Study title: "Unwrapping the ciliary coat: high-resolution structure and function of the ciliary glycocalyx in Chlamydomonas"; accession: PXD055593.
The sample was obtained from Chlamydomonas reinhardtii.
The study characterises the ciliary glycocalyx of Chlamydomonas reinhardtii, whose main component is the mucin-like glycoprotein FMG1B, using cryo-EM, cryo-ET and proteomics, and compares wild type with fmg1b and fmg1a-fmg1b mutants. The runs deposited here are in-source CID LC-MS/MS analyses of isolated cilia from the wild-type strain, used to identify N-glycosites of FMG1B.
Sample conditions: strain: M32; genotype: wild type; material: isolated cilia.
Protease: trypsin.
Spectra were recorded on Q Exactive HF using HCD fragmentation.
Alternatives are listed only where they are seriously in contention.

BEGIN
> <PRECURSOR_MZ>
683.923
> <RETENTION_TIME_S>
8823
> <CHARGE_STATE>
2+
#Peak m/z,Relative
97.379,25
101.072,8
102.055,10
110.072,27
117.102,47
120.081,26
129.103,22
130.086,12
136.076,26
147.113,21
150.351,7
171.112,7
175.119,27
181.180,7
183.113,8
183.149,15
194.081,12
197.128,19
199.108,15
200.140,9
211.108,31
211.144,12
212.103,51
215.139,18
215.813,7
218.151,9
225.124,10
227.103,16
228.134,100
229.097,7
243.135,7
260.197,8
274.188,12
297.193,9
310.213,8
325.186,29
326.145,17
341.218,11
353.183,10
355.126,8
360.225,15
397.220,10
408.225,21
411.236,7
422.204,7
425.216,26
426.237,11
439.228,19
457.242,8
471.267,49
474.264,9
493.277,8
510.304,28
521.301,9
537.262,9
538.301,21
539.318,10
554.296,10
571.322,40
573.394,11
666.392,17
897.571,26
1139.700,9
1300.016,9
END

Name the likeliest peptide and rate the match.
VQLEPNITLVLK
Posterior probability: 99%

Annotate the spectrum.
Q immonium: 101.072
E immonium: 102.055
y1-H2O+: 129.103
y1-NH3+: 130.086
y1+: 147.113
a2+: 200.140
b2-NH3+: 211.108
b2+: 228.134
y2+: 260.197
int(PNI): 325.186
b3+: 341.218
int(PNIT): 426.237
int(PNITL): 539.318
y5+: 573.394
y8+: 897.571
y10+: 1139.700